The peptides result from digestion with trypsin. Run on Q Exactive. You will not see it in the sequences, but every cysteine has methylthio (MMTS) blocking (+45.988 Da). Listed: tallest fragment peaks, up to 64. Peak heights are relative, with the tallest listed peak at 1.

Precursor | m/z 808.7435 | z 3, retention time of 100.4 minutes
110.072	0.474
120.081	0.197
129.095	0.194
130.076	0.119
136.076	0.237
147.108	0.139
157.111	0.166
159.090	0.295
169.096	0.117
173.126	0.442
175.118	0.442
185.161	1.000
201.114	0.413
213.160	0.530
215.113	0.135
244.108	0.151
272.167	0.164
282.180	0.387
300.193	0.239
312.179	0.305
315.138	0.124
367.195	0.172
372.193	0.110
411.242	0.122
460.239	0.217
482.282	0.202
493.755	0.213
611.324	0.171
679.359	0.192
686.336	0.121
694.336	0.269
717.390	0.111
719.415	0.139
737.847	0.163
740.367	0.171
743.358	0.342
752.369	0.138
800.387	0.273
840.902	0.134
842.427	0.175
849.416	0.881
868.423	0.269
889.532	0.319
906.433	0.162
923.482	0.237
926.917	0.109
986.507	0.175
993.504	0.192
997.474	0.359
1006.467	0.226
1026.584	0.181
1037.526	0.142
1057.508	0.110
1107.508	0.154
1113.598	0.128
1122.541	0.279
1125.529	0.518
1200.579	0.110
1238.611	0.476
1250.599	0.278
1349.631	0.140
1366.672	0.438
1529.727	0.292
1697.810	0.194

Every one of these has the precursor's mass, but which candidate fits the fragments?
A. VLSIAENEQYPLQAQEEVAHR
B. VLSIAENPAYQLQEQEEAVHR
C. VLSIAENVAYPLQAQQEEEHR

Pick B, VLSIAENPAYQLQEQEEAVHR. For the b and y ions, the match counts are 12 for A, 18 for B and 8 for C.

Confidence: 99%
Labelled peaks:
  110.072 imm H
  136.076 imm Y
  169.096 internal PA
  175.118 y1
  185.161 a2
  213.160 b2
  282.180 b3-H2O
  300.193 b3
  312.179 y2
  411.242 y3
  482.282 y4
  611.324 y5
  740.367 y6
  840.902 y14-NH3^2+
  849.416 y14^2+
  868.423 y7
  906.433 y15^2+
  997.474 y8
  1006.467 y17^2+
  1107.508 y9-H2O
  1125.529 y9
  1238.611 y10
  1349.631 y11-NH3
  1366.672 y11
  1529.727 y12
  1697.810 y14